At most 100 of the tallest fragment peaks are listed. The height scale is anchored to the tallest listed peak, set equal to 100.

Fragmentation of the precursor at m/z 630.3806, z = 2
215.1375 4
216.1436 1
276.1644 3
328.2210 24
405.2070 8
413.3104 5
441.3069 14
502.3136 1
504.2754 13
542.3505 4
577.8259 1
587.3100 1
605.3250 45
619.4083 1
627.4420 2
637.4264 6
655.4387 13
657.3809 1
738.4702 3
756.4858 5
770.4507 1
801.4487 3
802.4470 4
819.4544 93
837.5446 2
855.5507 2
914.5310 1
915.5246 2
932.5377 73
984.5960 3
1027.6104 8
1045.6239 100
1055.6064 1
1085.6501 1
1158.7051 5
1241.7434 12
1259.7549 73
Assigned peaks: [(215.1375, "b2"), (216.1436, "b2 iso1"), (276.1644, "y2"), (328.2210, "b3"), (405.2070, "y3"), (413.3104, "a4"), (441.3069, "b4"), (504.2754, "y4"), (542.3505, "int. LIK[hydroxyisobutyryl]T"), (587.3100, "y5-H2O"), (605.3250, "y5"), (627.4420, "a5"), (637.4264, "b5-H2O"), (655.4387, "b5"), (738.4702, "b6-H2O"), (756.4858, "b6"), (801.4487, "y6-H2O"), (819.4544, "y6"), (837.5446, "b7-H2O"), (855.5507, "b7"), (914.5310, "y7-H2O"), (915.5246, "y7-NH3"), (932.5377, "y7"), (984.5960, "b8"), (1027.6104, "y8-H2O"), (1045.6239, "y8"), (1085.6501, "b9"), (1158.7051, "y9"), (1259.7549, "parent")]
Top hit: TLLIK[hydroxyisobutyryl]TVETR - probable, 90%
Modified residues: hydroxyisobutyrylation on K5; Elemental formula: C56H102N14O18; Monoisotopic mass: 1258.7497 Da; Precursor error: -2.4 ppm; Matched intensity: 96%; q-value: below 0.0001; Protein match: Vimentin (Vim, P20152); Organism: Mus musculus; Precursor neutral mass: 1258.747 Da

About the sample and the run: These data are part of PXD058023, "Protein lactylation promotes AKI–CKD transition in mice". This one is from Mus musculus. The study asks whether protein lactylation drives the transition from acute kidney injury to chronic kidney disease in mice. Severe and moderate ischemic AKI models (35 or 25 min bilateral renal ischemia) were compared, and the lactylome of kidney tissue was profiled over time after injury. Sample conditions: material: kidney. Digestion was done with trypsin. Instrument of acquisition: timsTOF Pro. The peak lists were processed by MaxQuant, which moves fragments of known charge to their 1+ m/z.